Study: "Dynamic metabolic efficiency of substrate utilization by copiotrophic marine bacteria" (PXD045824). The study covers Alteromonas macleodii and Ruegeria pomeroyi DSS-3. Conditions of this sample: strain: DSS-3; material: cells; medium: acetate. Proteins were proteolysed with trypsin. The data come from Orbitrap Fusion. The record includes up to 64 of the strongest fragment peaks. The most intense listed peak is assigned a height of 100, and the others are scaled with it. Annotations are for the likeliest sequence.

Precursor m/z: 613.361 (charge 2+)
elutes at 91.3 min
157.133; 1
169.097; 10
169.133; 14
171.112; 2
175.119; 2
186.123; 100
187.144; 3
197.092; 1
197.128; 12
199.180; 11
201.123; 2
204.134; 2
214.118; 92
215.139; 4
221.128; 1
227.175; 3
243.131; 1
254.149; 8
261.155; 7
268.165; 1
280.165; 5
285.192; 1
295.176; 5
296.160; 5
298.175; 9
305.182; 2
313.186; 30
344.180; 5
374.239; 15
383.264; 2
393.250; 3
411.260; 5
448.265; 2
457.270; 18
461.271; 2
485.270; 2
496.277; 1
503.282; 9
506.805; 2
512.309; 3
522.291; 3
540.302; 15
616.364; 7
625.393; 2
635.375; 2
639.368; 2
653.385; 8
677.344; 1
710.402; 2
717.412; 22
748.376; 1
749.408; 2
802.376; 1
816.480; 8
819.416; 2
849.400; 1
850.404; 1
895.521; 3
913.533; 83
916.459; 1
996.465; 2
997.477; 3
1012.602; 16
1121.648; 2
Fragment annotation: 204.134 y2 +GK; 261.155 y3 +G; 374.239 y4 +L; 503.282 y5 +E; 616.364 y6 +L; 717.412 y7 +T; 816.480 y8 +V; 913.533 y9 +P; 457.270 y9^2+; 1012.602 y10 +V; 506.805 y10^2+; 214.118 b2 +NV; 313.186 b3 +V; 485.270 y5-H2O; 895.521 y9-H2O; 448.265 y9-H2O^2+; 197.092 b2-NH3; 295.176 b3-H2O; 296.160 b3-NH3; 186.123 a2; 285.192 a3; 169.133 int. VP-CO; 171.112 int. LG; 187.144 int. TL-CO; 197.128 int. VP; 201.123 int. VT; 215.139 int. TL; 243.131 int. LE; 280.165 int. PVT-H2O; 298.175 int. PVT; 344.180 int. TLE; 411.260 int. PVTL; 540.302 int. PVTLE; 653.385 int. PVTLEL
Peptide candidates:
  NVVPVTLELGGK	99%
Modifications: none; Formula: C55H96N14O17; Explained intensity: 87%; Bonds covered: 9 of 11; Source protein: Aldehyde dehydrogenase family protein (SPO0097, Q5LWQ0); Position in protein: 247-258; Taxon: Ruegeria pomeroyi; Order not shown by the fragments: N1-V2, G11-K12